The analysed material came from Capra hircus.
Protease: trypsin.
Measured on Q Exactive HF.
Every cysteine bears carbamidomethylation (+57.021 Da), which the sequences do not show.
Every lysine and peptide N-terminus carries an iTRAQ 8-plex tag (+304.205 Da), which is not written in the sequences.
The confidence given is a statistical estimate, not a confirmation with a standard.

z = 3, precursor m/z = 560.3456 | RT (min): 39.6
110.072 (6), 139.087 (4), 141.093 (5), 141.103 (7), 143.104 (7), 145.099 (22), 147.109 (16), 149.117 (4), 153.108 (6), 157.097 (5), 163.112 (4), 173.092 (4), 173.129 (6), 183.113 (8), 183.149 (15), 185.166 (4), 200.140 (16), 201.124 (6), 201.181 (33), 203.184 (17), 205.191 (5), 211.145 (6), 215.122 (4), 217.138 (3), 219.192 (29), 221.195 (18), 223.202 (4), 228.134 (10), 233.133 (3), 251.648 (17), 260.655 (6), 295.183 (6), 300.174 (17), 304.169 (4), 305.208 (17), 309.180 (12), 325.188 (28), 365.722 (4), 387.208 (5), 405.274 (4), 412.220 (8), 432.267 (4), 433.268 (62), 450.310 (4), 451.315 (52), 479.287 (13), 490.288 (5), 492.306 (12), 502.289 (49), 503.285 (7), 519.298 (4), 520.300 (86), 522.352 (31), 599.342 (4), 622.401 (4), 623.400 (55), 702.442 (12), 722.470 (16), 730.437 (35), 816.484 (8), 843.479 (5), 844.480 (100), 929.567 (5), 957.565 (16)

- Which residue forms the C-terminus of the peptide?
  Lysine, K.

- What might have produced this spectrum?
  QSPINIVTAK [99%]

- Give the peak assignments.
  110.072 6 ?
139.087 4 ?
141.093 5 ?
141.103 7 ?
143.104 7 ?
145.099 22 ?
147.109 16 ?
149.117 4 ?
153.108 6 ?
157.097 5 ?
163.112 4 ?
173.092 4 int. TA
173.129 6 int. VT-CO
183.113 8 int. VT-H2O
183.149 15 int. PI-CO
185.166 4 ?
200.140 16 int. IN-CO
201.124 6 int. VT
201.181 33 ?
203.184 17 ?
205.191 5 ?
211.145 6 int. PI
215.122 4 ?
217.138 3 ?
219.192 29 ?
221.195 18 ?
223.202 4 ?
228.134 10 int. IN
233.133 3 ?
251.648 17 ?
260.655 6 ?
295.183 6 ?
300.174 17 ?
304.169 4 ?
305.208 17 ?
309.180 12 ?
325.188 28 int. PIN
365.722 4 ?
387.208 5 ?
405.274 4 a1
412.220 8 int. SPIN
432.267 4 ?
433.268 62 b1
450.310 4 ?
451.315 52 y1
479.287 13 ?
490.288 5 ?
492.306 12 a2
502.289 49 b2-H2O
503.285 7 ?
519.298 4 ?
520.300 86 b2
522.352 31 y2
599.342 4 b3-H2O
622.401 4 ?
623.400 55 y3
702.442 12 a4
722.470 16 y4
730.437 35 b4
816.484 8 a5
843.479 5 ?
844.480 100 b5
929.567 5 a6
957.565 16 b6

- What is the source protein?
  Carbonic anhydrase 4 (A0A8C2XYC1), residues 45 to 54 (not unique: other genes encoding it, 2).

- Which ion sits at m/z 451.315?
  The ion y1 accounts for m/z 451.315: the last residue (K), charge 1+.